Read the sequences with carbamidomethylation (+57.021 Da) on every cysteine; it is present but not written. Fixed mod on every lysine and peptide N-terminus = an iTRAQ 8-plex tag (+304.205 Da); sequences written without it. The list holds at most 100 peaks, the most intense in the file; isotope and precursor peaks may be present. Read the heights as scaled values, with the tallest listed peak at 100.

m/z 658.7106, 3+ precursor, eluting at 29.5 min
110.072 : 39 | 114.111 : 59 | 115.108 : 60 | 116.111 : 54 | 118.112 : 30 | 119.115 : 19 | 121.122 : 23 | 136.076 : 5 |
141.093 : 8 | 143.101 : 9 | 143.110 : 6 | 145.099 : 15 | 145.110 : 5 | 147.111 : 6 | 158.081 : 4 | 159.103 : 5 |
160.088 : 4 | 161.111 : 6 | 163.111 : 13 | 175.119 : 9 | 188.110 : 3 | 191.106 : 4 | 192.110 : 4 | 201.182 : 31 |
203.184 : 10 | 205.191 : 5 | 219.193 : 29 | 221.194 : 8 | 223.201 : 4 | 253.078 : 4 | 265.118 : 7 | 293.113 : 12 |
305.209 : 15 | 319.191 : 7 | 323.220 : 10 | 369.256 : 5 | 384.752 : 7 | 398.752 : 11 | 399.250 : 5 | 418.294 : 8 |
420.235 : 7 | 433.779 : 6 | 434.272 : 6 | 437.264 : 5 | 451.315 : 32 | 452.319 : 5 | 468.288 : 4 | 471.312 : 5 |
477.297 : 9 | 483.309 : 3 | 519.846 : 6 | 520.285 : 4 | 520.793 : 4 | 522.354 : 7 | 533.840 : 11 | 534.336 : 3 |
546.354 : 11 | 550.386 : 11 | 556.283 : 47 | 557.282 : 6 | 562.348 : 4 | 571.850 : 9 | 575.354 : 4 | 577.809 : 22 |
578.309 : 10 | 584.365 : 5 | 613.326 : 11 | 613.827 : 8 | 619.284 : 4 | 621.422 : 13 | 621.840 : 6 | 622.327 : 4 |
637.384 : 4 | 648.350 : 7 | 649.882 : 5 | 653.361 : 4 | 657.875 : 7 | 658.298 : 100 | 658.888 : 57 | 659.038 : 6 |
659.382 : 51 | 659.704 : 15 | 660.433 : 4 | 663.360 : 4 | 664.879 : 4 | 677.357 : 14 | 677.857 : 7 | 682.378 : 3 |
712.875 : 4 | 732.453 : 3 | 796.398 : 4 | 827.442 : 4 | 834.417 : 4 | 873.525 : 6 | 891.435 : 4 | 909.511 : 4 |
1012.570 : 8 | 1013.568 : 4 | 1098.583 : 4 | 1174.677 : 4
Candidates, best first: {"LQLHAGDDAQAVK": "almost certain"}
Modified residues: only the fixed ones | Chemical formula: C72[13C]14H144N24[15N]2O26 | Theoretical neutral mass: 1973.1155 Da | Cleavages seen: 9 of 12 | Taxon: Penaeus vannamei
Labelled peaks: 115.108 is reporter, 114.111 is reporter, 116.111 is reporter, 110.072 is Imm-H, 451.315 is y1, 118.112 is reporter, 121.122 is reporter, 577.809 is b8++, 119.115 is reporter, 677.357 is b10++, 621.422 is y3, 398.752 is b4++, 550.386 is y2, 546.354 is b2, 613.326 is b9++, 578.309 is b8++ isotope, 418.294 is b1, 613.827 is b9++ isotope, 677.857 is b10++ isotope, 434.272 is b5++, 399.250 is b4++ isotope, 452.319 is y1 isotope, 712.875 is b11++, 732.453 is y4-NH3

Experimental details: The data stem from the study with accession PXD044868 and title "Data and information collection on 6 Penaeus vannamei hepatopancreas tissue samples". This one is from Penaeus vannamei. Sample details: material: hepatopancreas; treatment: white spot syndrome virus infection; time: 12 h post infection. Peptides were produced with trypsin as the protease. The mass spectrometer used for acquisition was Q Exactive HF.